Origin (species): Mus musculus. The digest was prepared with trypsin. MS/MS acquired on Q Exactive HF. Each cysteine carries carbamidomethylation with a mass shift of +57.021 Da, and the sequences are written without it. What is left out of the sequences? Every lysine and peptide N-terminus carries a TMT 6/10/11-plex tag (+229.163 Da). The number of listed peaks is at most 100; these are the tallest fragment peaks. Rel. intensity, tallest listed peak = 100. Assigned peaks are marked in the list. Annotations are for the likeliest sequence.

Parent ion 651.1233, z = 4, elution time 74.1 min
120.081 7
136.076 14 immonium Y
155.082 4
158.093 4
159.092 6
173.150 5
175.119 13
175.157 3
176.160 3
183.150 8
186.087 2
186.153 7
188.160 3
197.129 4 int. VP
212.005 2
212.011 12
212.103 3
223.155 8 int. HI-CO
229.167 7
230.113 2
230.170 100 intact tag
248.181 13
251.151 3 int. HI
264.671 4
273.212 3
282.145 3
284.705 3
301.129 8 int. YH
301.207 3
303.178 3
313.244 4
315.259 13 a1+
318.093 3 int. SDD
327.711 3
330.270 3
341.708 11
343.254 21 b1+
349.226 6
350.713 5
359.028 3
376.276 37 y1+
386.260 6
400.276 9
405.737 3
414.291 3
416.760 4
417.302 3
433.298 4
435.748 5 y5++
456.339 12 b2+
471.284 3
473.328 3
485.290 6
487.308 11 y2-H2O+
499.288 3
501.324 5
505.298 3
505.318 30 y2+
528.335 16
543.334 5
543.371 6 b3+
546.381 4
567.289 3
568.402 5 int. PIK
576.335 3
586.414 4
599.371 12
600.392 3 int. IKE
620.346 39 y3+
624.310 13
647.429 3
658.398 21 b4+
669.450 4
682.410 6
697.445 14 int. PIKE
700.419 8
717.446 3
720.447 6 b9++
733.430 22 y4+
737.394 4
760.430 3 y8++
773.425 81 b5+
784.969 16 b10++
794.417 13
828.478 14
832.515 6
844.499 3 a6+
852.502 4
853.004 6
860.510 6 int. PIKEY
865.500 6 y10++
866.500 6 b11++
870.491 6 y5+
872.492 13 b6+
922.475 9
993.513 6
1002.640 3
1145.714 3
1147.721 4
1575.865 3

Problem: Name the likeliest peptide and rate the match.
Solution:
  ILSDDVPIKEYHIDEK (confidence 99%)
Likely interfering peptide: ALELTGLK (2+), giving b2+ 414.29, b3+ 543.33, y3+ 546.38, y4+ 647.43, y7+ 1002.64